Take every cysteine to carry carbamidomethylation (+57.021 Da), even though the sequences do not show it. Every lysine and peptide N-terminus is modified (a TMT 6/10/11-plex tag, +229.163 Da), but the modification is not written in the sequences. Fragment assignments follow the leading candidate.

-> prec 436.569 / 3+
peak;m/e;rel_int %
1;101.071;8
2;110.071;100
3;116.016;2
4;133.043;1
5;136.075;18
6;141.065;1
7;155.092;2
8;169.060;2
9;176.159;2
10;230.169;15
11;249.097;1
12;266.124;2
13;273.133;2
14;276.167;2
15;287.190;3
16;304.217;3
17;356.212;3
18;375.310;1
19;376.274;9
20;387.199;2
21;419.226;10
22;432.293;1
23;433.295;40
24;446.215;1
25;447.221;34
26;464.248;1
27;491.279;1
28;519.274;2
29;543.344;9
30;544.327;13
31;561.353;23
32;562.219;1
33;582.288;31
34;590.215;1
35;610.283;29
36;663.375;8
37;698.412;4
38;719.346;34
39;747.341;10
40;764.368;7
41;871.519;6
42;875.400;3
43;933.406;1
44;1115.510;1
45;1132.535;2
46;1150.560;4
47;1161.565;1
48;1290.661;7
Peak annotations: y1 +K at 376.274; y2 +G at 433.295; y3 +Q at 561.353; y4 +H at 698.412; b1 +G at 287.190; b2 +C at 447.221; b3 +Y at 610.283; b4 +H at 747.341; b5 +Q at 875.400; y3-18 at 543.344; y3-17 at 544.327; a2 at 419.226; a3 at 582.288; a4 at 719.346; int HQ at 266.124; Imm-Q at 101.071; Imm-H at 110.071; Imm-C(cam) at 133.043; Imm-Y at 136.075; intact tag at 230.169
Leading candidate: GCYHQGK, 99%
Modified residues: only the fixed ones
Elemental formula: C51[13C]8H92N14[15N]2O15S
Explained intensity: 85%
Backbone bonds with an ion: 6 of 6
From protein: Uncharacterized protein (NEMVEDRAFT_v1g214960, A7SNH9)
Taxon: Nematostella vectensis
Measured neutral mass: 1306.685 Da

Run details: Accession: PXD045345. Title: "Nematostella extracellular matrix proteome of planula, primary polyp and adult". Sample source (organism): Nematostella vectensis. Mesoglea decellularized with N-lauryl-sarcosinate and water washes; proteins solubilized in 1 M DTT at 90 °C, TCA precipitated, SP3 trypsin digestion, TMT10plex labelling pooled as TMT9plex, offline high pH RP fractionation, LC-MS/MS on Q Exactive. Sample details: material: decellularized mesoglea (extracellular matrix). Proteins were proteolysed with trypsin. Mass spectrometer: Q Exactive.